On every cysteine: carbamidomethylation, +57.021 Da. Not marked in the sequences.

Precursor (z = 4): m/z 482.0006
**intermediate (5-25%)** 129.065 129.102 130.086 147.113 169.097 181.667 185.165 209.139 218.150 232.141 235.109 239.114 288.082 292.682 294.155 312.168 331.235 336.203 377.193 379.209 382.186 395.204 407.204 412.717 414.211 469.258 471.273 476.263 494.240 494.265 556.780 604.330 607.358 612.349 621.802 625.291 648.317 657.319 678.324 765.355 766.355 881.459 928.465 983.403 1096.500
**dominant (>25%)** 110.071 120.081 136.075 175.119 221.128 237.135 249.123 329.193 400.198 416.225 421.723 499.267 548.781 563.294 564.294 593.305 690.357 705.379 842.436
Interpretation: YVHVLADGDIHTSGELAK
Match confidence: 0.99
Next best: none close
Intensity explained: 41% | Backbone bonds with an ion: 12 of 17 | Protein: Uncharacterized oxidoreductase Rv3410c (guaB3, P9WKI5) | Protein positions: 260-277 | Organism: Mycobacterium tuberculosis | Stretches of unproven order: V2-H3, G8-I10, S13-E15
Ion assignments: [(110.07, "imm. H"), (129.10, "y1-H2O"), (130.09, "y1-NH3"), (136.08, "imm. Y"), (147.11, "y1"), (218.15, "y2"), (288.08, "int. DGD"), (294.16, "y6-NH3^2+"), (331.24, "y3"), (336.20, "int. VHV"), (382.19, "b3-H2O"), (400.20, "b3"), (412.72, "y8-H2O^2+"), (421.72, "y8^2+"), (469.26, "y9-H2O^2+"), (471.27, "a4"), (499.27, "b4"), (564.29, "y11^2+"), (604.33, "y6"), (612.35, "b5"), (621.80, "y12^2+"), (648.32, "y13-H2O^2+"), (657.32, "y13^2+"), (705.38, "y7"), (842.44, "y8"), (881.46, "y17^2+")]
Probably co-isolated: GVHTVIASDFSPGR (3+), giving y1 175.12, y2 232.14, y3 329.19, b4 395.20, y4 416.23, y5 563.29, b6 607.36, y6 678.32, y7 765.36

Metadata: Biological source: Mycobacterium tuberculosis H37Rv. Proteolysis was carried out with trypsin. MS instrument: Orbitrap Eclipse.